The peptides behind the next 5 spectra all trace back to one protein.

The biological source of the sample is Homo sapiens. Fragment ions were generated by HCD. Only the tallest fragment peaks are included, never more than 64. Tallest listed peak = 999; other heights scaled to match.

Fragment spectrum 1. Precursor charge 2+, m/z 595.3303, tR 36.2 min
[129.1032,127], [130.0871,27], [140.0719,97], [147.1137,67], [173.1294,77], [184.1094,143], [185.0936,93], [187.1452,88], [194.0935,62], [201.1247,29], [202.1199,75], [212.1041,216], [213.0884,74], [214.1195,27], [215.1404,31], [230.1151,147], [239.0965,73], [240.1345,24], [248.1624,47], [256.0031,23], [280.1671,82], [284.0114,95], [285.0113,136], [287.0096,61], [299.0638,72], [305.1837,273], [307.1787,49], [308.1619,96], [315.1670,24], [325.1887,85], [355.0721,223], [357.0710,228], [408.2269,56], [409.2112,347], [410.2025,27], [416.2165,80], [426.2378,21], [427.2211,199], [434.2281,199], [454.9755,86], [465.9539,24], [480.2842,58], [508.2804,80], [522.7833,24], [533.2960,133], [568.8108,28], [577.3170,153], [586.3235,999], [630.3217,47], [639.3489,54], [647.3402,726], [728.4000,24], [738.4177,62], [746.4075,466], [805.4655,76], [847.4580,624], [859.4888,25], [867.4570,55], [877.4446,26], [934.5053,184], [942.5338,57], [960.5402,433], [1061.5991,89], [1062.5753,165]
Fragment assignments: 147.1137 = y1; 248.1624 = y2; 305.1837 = y3; 434.2281 = y4; 533.2960 = y5; 647.3402 = y6; 746.4075 = y7; 847.4580 = y8; 960.5402 = y9; 1061.5991 = y10; 230.1151 = b2; 129.1032 = y1-H2O; 130.0871 = y1-NH3; 416.2165 = y4-H2O; 315.1670 = y6-H2O²⁺; 728.4000 = y7-H2O; 942.5338 = y9-H2O; 522.7833 = y10-NH3²⁺; 212.1041 = b2-H2O; 213.0884 = b2-NH3; 325.1887 = b3-H2O; 426.2378 = b4-H2O; 427.2211 = b4-NH3; 639.3489 = b6-H2O; 738.4177 = b7-H2O; 867.4570 = b8-H2O; 202.1199 = a2; 586.3235 = precursor-H2O²⁺; 173.1294 = int(TV-CO); 187.1452 = int(TL-CO); 201.1247 = int(TV); 214.1195 = int(VN); 215.1404 = int(TL)
Match: QTLTVNVEGTK - 99%

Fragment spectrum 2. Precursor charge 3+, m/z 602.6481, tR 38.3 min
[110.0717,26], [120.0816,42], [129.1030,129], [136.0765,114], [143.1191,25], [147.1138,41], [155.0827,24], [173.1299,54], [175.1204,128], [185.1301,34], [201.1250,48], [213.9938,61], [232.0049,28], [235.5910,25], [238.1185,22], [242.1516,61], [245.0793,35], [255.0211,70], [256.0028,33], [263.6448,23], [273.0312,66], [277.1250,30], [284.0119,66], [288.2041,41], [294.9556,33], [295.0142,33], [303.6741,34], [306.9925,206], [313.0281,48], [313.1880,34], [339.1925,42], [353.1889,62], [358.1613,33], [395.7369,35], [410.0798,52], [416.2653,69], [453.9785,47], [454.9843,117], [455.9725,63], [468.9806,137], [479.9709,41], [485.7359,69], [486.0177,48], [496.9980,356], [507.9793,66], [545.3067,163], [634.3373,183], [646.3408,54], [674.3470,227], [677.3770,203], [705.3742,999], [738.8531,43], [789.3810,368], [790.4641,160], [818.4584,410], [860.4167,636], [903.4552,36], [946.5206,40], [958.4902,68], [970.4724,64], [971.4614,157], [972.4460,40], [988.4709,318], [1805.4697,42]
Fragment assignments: 175.1204 = y1; 288.2041 = y2; 416.2653 = y3; 545.3067 = y4; 674.3470 = y5; 789.3810 = y6; 860.4167 = y7; 988.4709 = y8; 634.3373 = b5; 705.3742 = b6; 353.1889 = b6²⁺; 818.4584 = b7; 946.5206 = b8; 970.4724 = y8-H2O; 971.4614 = y8-NH3; 485.7359 = y8-H2O²⁺; 677.3770 = a6; 790.4641 = a7; 185.1301 = int(AI); 242.1516 = int(IQ); 245.0793 = int(DE); 313.1880 = int(AIQ); 136.0765 = imm Y
Match: [Acetyl]-RKSGYAIQADEEQLR - 98%

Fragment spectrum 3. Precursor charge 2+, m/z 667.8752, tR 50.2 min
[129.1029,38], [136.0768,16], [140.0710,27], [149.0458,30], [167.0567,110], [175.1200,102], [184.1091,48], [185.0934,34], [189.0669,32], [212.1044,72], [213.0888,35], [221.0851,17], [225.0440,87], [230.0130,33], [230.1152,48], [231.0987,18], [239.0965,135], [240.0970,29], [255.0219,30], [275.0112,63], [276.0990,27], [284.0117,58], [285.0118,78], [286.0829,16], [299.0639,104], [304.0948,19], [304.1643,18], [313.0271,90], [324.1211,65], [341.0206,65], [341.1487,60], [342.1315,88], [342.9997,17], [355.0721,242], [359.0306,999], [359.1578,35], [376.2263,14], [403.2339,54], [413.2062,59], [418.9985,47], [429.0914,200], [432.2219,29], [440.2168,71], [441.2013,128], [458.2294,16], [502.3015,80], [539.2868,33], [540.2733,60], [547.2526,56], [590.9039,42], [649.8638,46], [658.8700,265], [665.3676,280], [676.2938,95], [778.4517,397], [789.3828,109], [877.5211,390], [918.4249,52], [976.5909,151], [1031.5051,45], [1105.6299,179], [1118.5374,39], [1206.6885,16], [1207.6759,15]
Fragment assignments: 175.1200 = y1; 304.1643 = y2; 403.2339 = y3; 502.3015 = y4; 665.3676 = y5; 778.4517 = y6; 877.5211 = y7; 976.5909 = y8; 1105.6299 = y9; 1206.6885 = y10; 230.1152 = b2; 359.1578 = b3; 458.2294 = b4; 212.1044 = b2-H2O; 213.0888 = b2-NH3; 341.1487 = b3-H2O; 342.1315 = b3-NH3; 440.2168 = b4-H2O; 441.2013 = b4-NH3; 539.2868 = b5-H2O; 540.2733 = b5-NH3; 658.8700 = precursor-H2O²⁺; 231.0987 = int(TE); 376.2263 = int(VIY); 136.0768 = imm Y
Match: QTEVVIYVVER - 99%

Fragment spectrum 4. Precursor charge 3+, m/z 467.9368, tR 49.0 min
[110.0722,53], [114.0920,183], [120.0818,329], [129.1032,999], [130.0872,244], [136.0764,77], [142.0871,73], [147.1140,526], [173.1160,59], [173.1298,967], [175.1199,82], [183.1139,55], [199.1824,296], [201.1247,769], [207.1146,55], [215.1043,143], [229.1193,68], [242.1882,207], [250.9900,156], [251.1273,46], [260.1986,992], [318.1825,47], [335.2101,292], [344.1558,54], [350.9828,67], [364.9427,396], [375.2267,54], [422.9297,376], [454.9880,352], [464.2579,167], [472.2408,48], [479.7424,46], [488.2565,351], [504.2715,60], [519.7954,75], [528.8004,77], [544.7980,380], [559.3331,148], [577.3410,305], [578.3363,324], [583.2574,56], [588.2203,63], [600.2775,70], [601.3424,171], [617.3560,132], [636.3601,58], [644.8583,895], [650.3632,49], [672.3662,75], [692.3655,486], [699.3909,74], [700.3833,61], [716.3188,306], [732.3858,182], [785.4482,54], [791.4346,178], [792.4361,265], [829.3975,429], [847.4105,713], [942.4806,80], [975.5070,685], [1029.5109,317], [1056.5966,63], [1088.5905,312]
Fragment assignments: 147.1140 = y1; 260.1986 = y2; 375.2267 = y3; 504.2715 = y4; 617.3560 = y5; 732.3858 = y6; 847.4105 = y7; 975.5070 = y8; 488.2565 = y8²⁺; 1088.5905 = y9; 544.7980 = y9²⁺; 601.3424 = y10²⁺; 644.8583 = y11²⁺; 201.1247 = b2; 785.4482 = b7; 129.1032 = y1-H2O; 130.0872 = y1-NH3; 242.1882 = y2-H2O; 829.3975 = y7-H2O; 479.7424 = y8-NH3²⁺; 183.1139 = b2-H2O; 173.1298 = a2; 229.1193 = int(DL); 472.2408 = int(IKDD)
Match: ISIIKDDLEDIK - 99%

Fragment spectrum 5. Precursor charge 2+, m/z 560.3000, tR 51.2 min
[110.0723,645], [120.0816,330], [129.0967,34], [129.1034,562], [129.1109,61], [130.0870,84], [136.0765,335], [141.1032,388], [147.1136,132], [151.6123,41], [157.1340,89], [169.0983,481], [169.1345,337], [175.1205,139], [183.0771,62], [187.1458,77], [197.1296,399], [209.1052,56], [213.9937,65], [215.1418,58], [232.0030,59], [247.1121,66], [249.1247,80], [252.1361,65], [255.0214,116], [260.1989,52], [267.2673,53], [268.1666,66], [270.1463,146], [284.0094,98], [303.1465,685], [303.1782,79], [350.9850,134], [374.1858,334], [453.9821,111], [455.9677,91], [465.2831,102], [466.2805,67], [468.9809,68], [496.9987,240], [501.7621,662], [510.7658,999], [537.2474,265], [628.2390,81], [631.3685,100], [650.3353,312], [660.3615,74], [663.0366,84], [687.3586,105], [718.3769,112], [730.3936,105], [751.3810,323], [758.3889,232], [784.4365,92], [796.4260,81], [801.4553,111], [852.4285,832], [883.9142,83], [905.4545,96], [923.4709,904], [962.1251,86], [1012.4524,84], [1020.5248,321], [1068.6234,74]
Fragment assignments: 303.1465 = y2; 374.1858 = y3; 537.2474 = y4; 650.3353 = y5; 751.3810 = y6; 852.4285 = y7; 923.4709 = y8; 1020.5248 = y9; 510.7658 = y9²⁺; 197.1296 = b2; 268.1666 = b3; 905.4545 = y8-H2O; 501.7621 = y9-H2O²⁺; 169.1345 = a2; 141.1032 = int(PA-CO); 169.0983 = int(PA); 187.1458 = int(TL-CO); 209.1052 = int(AH); 215.1418 = int(TL); 252.1361 = int(PAT-H2O); 270.1463 = int(PAT); 110.0723 = imm H; 120.0816 = imm F; 136.0765 = imm Y
Match: VPATTLYAHF - 99%

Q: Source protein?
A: Nucleoporin p54 (NUP54, Q7Z3B4).

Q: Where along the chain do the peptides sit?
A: QTLTVNVEGTK (221-231), QTEVVIYVVER (237-247), VPATTLYAHF (256-265), RKSGYAIQADEEQLR (397-411), ISIIKDDLEDIK (478-489).

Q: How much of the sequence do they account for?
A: They cover 12% of the protein, 59 of its 507 residues.